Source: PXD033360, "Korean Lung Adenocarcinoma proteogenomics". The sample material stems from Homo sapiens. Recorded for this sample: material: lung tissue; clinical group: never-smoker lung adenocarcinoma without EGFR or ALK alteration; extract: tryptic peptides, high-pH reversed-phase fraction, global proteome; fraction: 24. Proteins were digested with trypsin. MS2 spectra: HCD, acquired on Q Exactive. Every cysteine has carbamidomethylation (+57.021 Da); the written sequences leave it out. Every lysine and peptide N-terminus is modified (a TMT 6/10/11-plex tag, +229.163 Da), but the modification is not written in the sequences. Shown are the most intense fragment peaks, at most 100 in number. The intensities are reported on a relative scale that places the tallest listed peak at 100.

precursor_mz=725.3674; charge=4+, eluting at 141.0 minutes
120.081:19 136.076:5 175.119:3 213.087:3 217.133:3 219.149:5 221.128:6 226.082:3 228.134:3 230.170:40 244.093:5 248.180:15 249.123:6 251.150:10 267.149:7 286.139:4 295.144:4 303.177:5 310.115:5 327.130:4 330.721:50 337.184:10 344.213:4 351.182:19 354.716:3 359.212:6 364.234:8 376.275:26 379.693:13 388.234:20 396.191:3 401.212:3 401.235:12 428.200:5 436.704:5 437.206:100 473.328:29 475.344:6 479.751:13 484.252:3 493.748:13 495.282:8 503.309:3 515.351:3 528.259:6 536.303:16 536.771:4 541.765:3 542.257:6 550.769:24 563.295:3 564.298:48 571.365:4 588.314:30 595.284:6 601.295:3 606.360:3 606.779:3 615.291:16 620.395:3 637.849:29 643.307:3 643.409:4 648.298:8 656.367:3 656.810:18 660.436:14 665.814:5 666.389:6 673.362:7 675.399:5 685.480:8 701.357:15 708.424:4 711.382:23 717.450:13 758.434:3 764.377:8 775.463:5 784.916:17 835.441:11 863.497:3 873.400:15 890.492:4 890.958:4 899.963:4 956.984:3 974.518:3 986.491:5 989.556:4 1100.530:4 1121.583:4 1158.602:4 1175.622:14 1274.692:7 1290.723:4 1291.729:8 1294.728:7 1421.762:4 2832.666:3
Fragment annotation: 376.275 -> y1 +K, 660.436 -> y4 +GAR, 330.721 -> y4²⁺, 775.463 -> y5 +D, 388.234 -> y5²⁺, 890.492 -> y6 +D, 989.556 -> y7 +V, 495.282 -> y7²⁺, 1175.622 -> y9 +GE, 588.314 -> y9²⁺, 1274.692 -> y10 +V, 637.849 -> y10²⁺, 1421.762 -> y11 +F, 711.382 -> y11²⁺, 784.916 -> y12²⁺ +F, 835.441 -> y13²⁺ +T, 899.963 -> y14²⁺ +E, 956.984 -> y15²⁺ +N, 344.213 -> b1 +N, 401.235 -> b2 +G, 564.298 -> b3 +Y, 701.357 -> b4 +H, 351.182 -> b4²⁺, 379.693 -> b5²⁺ +G, 873.400 -> b6 +D, 437.206 -> b6²⁺, 986.491 -> b7 +L, 493.748 -> b7²⁺, 1100.530 -> b8 +N, 550.769 -> b8²⁺, 615.291 -> b9²⁺ +E, 665.814 -> b10²⁺ +T, 515.351 -> y2-NH3, 643.409 -> y4-NH3, 758.434 -> y5-NH3, 1158.602 -> y9-NH3, 890.958 -> y14-H2O²⁺, 428.200 -> b6-H2O²⁺, 541.765 -> b8-H2O²⁺, 542.257 -> b8-NH3²⁺, 606.779 -> b9-NH3²⁺, 656.810 -> b10-H2O²⁺, 536.303 -> a3, 673.362 -> a4, 221.128 -> int(TF-CO), 226.082 -> int(NE-H2O), 228.134 -> int(LN), 244.093 -> int(NE), 249.123 -> int(TF), 267.149 -> int(FF-CO), 286.139 -> int(GDL), 295.144 -> int(FF), 310.115 -> int(HGD), 396.191 -> int(TFF), 120.081 -> Imm-F, 136.076 -> Imm-Y, 230.170 -> whole tag
Shortlist:
#1 NGYHGDLNETFFVGEVDDGARK (almost certain, 99%)
Theoretical neutral mass: 2897.4350 Da | Matched intensity: 74% | Bond coverage: 18 of 21 | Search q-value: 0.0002 | Protein match: Methionine aminopeptidase 1 (METAP1, P53582) | Location: 226-247 | Organism: Homo sapiens